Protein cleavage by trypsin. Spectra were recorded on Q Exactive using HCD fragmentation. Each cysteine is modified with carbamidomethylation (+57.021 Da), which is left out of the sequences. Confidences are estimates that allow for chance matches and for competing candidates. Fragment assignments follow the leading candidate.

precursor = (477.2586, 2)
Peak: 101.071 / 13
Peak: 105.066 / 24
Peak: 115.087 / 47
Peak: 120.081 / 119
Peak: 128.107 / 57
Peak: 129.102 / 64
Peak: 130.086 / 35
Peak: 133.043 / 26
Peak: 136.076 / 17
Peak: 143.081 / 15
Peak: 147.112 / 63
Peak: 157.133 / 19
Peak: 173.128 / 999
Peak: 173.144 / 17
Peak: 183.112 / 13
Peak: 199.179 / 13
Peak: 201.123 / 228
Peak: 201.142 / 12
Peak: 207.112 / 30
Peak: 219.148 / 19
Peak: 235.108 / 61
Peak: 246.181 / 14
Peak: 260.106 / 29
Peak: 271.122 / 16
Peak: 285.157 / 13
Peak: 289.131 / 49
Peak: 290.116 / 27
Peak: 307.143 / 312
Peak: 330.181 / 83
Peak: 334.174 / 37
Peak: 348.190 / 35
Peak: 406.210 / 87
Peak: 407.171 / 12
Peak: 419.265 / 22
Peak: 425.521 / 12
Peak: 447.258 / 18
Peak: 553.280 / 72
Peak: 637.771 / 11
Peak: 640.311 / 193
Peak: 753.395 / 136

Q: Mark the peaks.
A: 173.128 [a2], 307.143 [y2], 201.123 [b2], 640.311 [y5], 753.395 [y6], 120.081 [Imm-F], 406.210 [y3], 330.181 [int ISF-H2O], 553.280 [y4], 129.102 [y1-H2O], 147.112 [y1], 235.108 [int SF], 289.131 [y2-H2O], 334.174 [int SFV], 348.190 [int ISF], 130.086 [y1-NH3], 207.112 [int SF-CO], 260.106 [int VC], 290.116 [y2-NH3], 133.043 [Imm-C(cam)], 447.258 [int ISFV], 183.112 [b2-H2O], 407.171 [int FVC]

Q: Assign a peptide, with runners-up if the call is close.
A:
1. SIISFVCK (confidence 99%)

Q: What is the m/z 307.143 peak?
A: Identity of m/z 307.143: y2 - the last 2 residues (CK), charge 1+.